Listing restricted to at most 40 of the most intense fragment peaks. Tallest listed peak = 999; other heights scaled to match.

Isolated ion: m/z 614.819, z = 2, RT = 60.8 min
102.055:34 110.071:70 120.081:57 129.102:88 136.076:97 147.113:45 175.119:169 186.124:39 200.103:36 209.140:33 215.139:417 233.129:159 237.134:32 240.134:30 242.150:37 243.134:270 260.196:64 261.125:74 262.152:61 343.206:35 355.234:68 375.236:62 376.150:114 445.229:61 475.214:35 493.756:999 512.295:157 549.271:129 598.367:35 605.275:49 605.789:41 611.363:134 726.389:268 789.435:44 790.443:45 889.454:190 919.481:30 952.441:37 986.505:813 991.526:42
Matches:
#1 IEPYDVHLSR: firm, 99%
Calculated monoisotopic mass: 1227.6248 Da; Measured neutral mass: 1227.623 Da; Residues whose order the peaks leave open: I1-E2
Fragment ions: 102.055 = immonium E, 110.071 = immonium H, 136.076 = immonium Y, 175.119 = y1, 209.140 = internal-VH-CO, 215.139 = a2, 233.129 = internal-PY-CO, 237.134 = internal-VH, 243.134 = b2, 261.125 = internal-PY, 262.152 = y2, 375.236 = y3, 376.150 = internal-PYD, 445.229 = y7++, 493.756 = y8++, 512.295 = y4, 549.271 = y9-H2O++, 611.363 = y5, 726.389 = y6, 889.454 = y7, 986.505 = y8

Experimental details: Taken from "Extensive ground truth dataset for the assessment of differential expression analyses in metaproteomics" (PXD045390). Digestion of the proteins employed trypsin. Fragmentation was carried out by HCD, with Orbitrap Exploris 480 as the instrument.